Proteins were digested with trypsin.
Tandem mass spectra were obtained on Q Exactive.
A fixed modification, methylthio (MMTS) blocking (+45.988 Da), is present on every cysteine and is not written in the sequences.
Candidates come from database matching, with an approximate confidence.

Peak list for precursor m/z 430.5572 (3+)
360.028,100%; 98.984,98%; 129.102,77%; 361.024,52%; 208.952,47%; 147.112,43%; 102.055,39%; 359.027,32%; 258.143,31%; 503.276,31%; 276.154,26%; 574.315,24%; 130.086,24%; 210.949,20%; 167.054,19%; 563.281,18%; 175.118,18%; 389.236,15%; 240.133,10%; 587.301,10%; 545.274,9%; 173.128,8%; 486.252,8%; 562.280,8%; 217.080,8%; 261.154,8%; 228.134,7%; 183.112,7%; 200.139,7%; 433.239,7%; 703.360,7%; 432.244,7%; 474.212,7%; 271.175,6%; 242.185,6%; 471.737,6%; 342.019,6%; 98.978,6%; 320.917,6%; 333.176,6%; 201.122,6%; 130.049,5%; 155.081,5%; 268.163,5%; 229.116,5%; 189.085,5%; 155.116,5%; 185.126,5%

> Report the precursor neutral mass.
1288.650 Da [(m/z − 1.00728) × 3].

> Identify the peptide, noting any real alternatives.
LKETDEANIEK
ID confidence: 0.99

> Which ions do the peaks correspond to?
y1-18: 129.102
y1: 147.112
immonium E: 102.055
y2-18: 258.143
y4: 503.276
y2: 276.154
y5: 574.315
y1-17: 130.086
y3: 389.236
b5: 587.301
y4-17: 486.252
y6: 703.360
b2: 242.185